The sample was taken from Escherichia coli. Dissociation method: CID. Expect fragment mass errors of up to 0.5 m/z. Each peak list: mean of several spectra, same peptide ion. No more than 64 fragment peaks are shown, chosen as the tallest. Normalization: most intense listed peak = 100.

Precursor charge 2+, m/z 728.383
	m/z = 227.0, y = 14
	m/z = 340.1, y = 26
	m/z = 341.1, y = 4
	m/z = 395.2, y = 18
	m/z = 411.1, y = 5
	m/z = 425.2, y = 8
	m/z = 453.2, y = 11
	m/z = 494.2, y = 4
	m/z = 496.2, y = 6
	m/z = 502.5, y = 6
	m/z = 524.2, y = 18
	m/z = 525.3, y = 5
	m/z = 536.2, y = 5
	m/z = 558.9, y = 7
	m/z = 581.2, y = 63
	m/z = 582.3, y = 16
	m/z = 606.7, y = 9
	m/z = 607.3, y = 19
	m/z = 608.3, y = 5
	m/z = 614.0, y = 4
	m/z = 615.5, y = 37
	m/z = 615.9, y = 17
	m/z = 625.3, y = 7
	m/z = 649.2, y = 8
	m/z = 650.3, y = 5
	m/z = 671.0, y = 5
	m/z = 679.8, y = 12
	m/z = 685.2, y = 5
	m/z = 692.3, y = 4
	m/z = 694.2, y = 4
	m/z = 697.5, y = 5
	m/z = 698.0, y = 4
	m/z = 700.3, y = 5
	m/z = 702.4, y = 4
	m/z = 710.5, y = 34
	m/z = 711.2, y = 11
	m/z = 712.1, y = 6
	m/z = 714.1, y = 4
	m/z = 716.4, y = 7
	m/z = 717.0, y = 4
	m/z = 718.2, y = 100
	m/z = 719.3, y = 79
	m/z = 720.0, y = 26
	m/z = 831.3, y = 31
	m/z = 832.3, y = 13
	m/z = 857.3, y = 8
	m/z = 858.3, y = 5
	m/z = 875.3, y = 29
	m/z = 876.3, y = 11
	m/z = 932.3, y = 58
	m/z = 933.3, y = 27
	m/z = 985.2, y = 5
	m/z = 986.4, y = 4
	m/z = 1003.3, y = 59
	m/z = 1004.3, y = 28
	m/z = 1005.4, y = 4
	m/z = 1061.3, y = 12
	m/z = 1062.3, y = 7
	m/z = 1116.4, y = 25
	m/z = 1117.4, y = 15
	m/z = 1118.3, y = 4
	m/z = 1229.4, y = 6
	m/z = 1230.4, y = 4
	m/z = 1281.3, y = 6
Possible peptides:
- PEIIATIHGEGYR 0.99
Theoretical neutral mass: 1454.7518 Da | Intensity explained: 69% | Bond coverage: 9 of 12 | From protein: Aerobic respiration control protein ArcA (arcA, P0A9Q1) | Protein's organism: Escherichia coli | Order not shown by the fragments: G9-E10, G11-R13
Labelled peaks:
ion	m/z
b2	227.0
b3	340.1
y3	395.2
a4	425.2
b4	453.2
a5	496.2
b5 or y4	524.2
y10^2	558.9
y5	581.2
y5 13C	582.3
b6-H2O	607.3
b6-H2O 13C	608.3
y11^2	615.5
b6	625.3
y12^2	679.8
y6-H2O	700.3
y6	718.2
y7	831.3
y7 13C	832.3
b8-H2O	857.3
b8-H2O 13C	858.3
b8	875.3
b8 13C	876.3
y8	932.3
y8 13C	933.3
y9	1003.3
y9 13C	1004.3
b10	1061.3
b10 13C	1062.3
y10	1116.4
y10 13C	1117.4